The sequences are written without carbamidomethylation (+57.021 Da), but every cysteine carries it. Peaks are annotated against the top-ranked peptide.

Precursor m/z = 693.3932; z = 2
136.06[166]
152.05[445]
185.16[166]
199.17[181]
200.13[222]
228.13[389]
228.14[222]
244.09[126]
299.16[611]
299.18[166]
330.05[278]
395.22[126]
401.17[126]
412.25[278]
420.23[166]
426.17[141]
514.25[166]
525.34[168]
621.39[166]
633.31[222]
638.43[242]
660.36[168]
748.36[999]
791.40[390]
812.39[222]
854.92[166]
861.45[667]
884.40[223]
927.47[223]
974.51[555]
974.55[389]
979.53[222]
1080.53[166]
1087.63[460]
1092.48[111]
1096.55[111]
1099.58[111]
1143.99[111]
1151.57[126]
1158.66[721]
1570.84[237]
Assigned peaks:
| m/z | ion |
|---|---|
| 633.31 | y6 |
| 748.36 | y7 |
| 861.45 | y8 |
| 974.51 | y9 |
| 412.25 | b4 |
| 525.34 | b5 |
| 638.43 | b6 |
| 395.22 | b4-17 |
| 621.39 | b6-17 |
What it could be:
- NLALLLDSVANDK 90%
Modified residues: none
Molecular formula: C60H104N16O21
Calculated mass: 1384.7562 Da
Mass error: +11.3 ppm
Cleavages seen: 4 of 12
Protein: Cytosol non-specific dipeptidase (pepD, P15288)
Position in protein: 297-309
Observed mass: 1384.772 Da

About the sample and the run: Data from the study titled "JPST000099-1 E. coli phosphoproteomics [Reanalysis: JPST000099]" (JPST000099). Organism of origin: Escherichia coli. Enzymatic digestion was performed using trypsin. Spectra from TripleTOF 5600.